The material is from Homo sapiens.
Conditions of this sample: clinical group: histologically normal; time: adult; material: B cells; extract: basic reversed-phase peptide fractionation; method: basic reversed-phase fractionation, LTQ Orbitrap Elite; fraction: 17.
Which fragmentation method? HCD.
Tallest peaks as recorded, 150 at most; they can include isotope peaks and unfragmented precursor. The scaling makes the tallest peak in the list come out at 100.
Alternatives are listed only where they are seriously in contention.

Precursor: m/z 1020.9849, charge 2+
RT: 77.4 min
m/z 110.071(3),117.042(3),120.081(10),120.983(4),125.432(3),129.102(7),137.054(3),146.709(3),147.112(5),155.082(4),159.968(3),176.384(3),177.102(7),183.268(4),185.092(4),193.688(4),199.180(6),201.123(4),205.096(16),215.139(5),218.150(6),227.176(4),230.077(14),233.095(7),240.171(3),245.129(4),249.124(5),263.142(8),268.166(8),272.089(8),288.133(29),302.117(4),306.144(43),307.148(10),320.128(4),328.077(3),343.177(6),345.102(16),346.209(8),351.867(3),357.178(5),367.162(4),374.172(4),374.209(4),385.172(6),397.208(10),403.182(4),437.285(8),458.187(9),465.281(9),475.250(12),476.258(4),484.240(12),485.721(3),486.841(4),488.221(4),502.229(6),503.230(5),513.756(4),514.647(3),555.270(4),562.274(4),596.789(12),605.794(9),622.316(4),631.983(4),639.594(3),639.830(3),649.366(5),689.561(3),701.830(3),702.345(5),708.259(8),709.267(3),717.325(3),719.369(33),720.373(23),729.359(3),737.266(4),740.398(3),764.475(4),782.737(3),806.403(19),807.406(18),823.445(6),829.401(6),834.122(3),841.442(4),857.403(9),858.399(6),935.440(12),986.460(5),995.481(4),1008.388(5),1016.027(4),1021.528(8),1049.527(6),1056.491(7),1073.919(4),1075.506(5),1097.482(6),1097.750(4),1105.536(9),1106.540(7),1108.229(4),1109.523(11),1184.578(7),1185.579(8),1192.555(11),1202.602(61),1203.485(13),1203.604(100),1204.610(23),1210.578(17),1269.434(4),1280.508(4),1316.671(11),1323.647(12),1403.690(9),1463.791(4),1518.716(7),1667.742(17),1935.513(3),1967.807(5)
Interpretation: GFTMSN(deam)SIPGIESPFEQAK
Match probability: 0.98
Modified residues: deamidation on N6
Elemental formula: C90H137N21O31S
Error: +2.1 ppm
Source protein: X-ray repair cross-complementing protein 5 (XRCC5, P13010)
Protein's organism: Homo sapiens
Observed mass: 2039.955 Da
Peak labels: imm F 120.081 | y1-H2O+ 129.102 | y1+ 147.112 | a2+ 177.102 | y2-NH3+ 201.123 | b2+ 205.096 | y2+ 218.150 | int. IPG 268.166 | b3-H2O+ 288.133 | int. TMS-H2O 302.117 | b3+ 306.144 | b3+ iso1 307.148 | int. TMS 320.128 | y3+ 346.209 | int. PFE 374.172 | int. PGIE 397.208 | int. SN(deam)SI 403.182 | y4+ 475.250 | y4+ iso1 476.258 | int. PGIES 484.240 | int. PFEQ 502.229 | y5+ 622.316 | y6-NH3+ 702.345 | b7-H2O+ 708.259 | b7-H2O+ iso1 709.267 | y6+ 719.369 | y6+ iso1 720.373 | y7+ 806.403 | y7+ iso1 807.406 | y8+ 935.440 | y10+ 1105.536 | y10+ iso1 1106.540 | y11-H2O+ 1184.578 | y11-NH3+ 1185.579 | y11+ 1202.602